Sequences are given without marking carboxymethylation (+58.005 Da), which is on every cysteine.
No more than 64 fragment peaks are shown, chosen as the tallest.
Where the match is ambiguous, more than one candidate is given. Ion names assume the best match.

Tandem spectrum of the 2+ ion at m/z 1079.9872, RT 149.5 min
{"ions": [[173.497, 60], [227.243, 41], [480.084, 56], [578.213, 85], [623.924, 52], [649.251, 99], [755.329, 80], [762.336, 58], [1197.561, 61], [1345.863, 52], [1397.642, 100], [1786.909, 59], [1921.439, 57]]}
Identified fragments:
| m/z | ion |
|---|---|
| 755.329 | y6+ |
| 1197.561 | y10+ |
| 1397.642 | y12+ +AE |
| 578.213 | b5+ |
| 649.251 | b6+ +A |
| 762.336 | b7+ +I |
Candidate: (fo)-TAFDDAIAELDTLNEDSYK (prob. 0.35)

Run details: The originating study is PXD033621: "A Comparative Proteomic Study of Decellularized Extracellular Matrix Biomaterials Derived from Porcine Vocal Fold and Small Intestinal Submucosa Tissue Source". Organism of origin: Sus scrofa. Conditions of this sample: material: vocal fold; treatment: decellularized. Digestion enzyme: trypsin. Measured on Orbitrap Fusion.